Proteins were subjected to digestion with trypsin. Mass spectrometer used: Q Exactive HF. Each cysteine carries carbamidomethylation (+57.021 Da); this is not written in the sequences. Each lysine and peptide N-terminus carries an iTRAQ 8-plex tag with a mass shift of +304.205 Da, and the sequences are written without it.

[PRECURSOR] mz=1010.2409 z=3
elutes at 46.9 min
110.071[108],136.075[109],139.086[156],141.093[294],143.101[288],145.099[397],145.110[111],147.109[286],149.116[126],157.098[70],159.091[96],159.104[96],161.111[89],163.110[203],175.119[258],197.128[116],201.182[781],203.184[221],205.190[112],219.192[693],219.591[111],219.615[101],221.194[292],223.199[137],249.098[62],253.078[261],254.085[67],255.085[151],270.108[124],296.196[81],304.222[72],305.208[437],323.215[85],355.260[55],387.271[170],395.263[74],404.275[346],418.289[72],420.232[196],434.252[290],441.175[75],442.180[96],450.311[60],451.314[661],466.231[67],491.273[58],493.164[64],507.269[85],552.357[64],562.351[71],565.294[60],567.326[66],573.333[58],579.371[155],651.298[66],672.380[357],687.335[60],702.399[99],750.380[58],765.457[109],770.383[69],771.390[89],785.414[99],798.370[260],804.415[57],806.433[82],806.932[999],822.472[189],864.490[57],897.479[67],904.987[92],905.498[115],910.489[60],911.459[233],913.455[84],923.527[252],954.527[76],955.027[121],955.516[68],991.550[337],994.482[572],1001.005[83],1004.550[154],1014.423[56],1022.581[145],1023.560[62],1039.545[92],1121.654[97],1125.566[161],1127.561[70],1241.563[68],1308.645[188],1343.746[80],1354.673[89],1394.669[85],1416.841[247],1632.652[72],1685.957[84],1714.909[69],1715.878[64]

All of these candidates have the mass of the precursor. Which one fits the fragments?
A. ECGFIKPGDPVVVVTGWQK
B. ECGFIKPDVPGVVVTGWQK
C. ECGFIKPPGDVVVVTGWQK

Answer: A

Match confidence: 0.99
What each peak is: 451.314 y1, 579.371 y2, 765.457 y3, 822.472 y4, 923.527 y5, 1022.581 y6, 1121.654 y7, 1416.841 y10, 1685.957 y13, 434.252 b1, 651.298 b3, 798.370 b4, 911.459 b5, 1343.746 b6, 672.380 b6++, 806.932 b9++, 904.987 b11++, 954.527 b12++, 562.351 y2-NH3, 905.498 y5-H2O, 1004.550 p-NH3+++, 270.108 int(PGD), 296.196 int(PVV), 395.263 int(PVVV), 565.294 int(PGDPVV), 702.399 int(KPGD), 159.091 imm W, 305.208 whole tag, 955.027 b12++ M+1